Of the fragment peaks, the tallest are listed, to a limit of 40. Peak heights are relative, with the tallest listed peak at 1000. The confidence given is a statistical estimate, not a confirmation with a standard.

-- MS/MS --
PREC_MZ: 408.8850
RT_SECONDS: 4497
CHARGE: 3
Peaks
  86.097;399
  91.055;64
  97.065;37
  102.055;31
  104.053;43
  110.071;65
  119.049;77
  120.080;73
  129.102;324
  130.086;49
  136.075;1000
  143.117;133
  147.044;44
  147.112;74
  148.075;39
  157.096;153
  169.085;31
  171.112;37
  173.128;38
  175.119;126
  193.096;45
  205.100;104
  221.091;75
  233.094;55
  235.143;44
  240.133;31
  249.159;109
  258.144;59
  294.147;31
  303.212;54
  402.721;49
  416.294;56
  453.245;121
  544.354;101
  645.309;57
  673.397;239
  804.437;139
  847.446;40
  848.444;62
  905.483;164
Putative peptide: YGVTMEQIKR
Probability: 99%
Modifications: none; Molecular formula: C53H89N15O16S; Theoretical neutral mass: 1223.6332 Da; Mass error: -0.1 ppm; Share of listed intensity explained: 75%; Backbone bonds with an ion: 8 of 9; Order not shown by the fragments: Y1-G2
Peaks accounted for: {"86.097": "Imm-L/I", "102.055": "Imm-E", "104.053": "Imm-M", "129.102": "int GV-CO", "136.075": "Imm-Y", "157.096": "int GV", "175.119": "y1", "193.096": "a2", "205.100": "int TM-CO", "221.091": "b2", "233.094": "int TM", "240.133": "int GVT-H2O", "258.144": "int GVT", "303.212": "y2", "402.721": "y6++", "416.294": "y3", "453.245": "y7++", "544.354": "y4", "673.397": "y5", "804.437": "y6", "905.483": "y7"}

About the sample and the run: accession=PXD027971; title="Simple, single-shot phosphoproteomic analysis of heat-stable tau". The study covers Macaca mulatta and Rattus norvegicus. Experimental condition: material: dorsolateral prefrontal cortex; time: 15.5 years of age; age group: young; extract: heat-stable fraction, total lysate (unenriched). For digestion, trypsin was used. Instrument of acquisition: Q Exactive.